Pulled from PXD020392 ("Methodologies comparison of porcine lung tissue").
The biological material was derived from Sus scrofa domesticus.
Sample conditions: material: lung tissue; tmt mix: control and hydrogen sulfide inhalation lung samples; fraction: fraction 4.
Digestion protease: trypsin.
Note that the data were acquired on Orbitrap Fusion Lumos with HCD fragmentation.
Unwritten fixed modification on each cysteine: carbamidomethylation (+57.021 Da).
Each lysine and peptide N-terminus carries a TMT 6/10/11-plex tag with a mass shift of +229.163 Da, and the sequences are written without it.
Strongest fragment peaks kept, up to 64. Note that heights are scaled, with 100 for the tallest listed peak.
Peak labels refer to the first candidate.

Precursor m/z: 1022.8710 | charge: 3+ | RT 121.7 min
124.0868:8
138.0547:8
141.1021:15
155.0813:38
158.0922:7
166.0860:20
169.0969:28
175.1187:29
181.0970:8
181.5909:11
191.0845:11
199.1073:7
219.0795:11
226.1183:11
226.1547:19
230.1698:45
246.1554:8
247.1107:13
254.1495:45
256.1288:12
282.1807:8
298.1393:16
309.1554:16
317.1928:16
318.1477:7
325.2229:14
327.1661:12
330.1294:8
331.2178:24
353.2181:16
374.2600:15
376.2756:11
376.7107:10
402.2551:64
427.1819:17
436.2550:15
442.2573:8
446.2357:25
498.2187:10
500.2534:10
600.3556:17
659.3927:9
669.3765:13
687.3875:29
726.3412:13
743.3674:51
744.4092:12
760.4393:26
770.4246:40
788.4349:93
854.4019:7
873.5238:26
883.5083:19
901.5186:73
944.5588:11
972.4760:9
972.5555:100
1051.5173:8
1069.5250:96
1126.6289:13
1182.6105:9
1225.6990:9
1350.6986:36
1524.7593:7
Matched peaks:
175.1187 → y1 +R
246.1554 → y2 +A
317.1928 → y3 +A
446.2357 → y4 +E
743.3674 → y7 +PAE
972.4760 → y9 +TQ
1069.5250 → y10 +P
1182.6105 → y11 +L
1350.6986 → y13 +PA
1524.7593 → y15 +SS
331.2178 → b1 +T
402.2551 → b2 +A
600.3556 → b4 +PT
687.3875 → b5 +S
788.4349 → b6 +T
901.5186 → b7 +I
972.5555 → b8 +A
1126.6289 → b10 +PG
1225.6990 → b11 +V
158.0922 → y1-NH3
726.3412 → y7-NH3
854.4019 → y8-NH3
1051.5173 → y10-H2O
669.3765 → b5-H2O
770.4246 → b6-H2O
883.5083 → b7-H2O
374.2600 → a2
659.3927 → a5
760.4393 → a6
873.5238 → a7
944.5588 → a8
141.1021 → internal AP-CO
155.0813 → internal PG
169.0969 → internal AP
181.0970 → internal PT-H2O
191.0845 → internal M[Oxidation]A-CO
199.1073 → internal PT
219.0795 → internal M[Oxidation]A
226.1183 → internal QP
247.1107 → internal VM[Oxidation]
254.1495 → internal PGV
256.1288 → internal SPA
282.1807 → internal IAP
298.1393 → internal PAE
309.1554 → internal PTQ-H2O
318.1477 → internal VM[Oxidation]A
327.1661 → internal PTQ
330.1294 → internal AEE
353.2181 → internal PGVV
427.1819 → internal PAEE
498.2187 → internal PAEEA
500.2534 → internal PGVVM[Oxidation]
230.1698 → intact tag
Proposed sequence: TAPTSTIAPGVVM[Oxidation]ASSPALPTQPAEEAAR - 99%
Calculated monoisotopic mass: 3065.5906 Da
Error: +0.2 ppm
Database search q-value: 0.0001
Measured neutral mass: 3065.591 Da
Residues whose order the peaks leave open: P3-T4, P9-G10, V12-A14, P17-A18, T21-Q22, P23-E25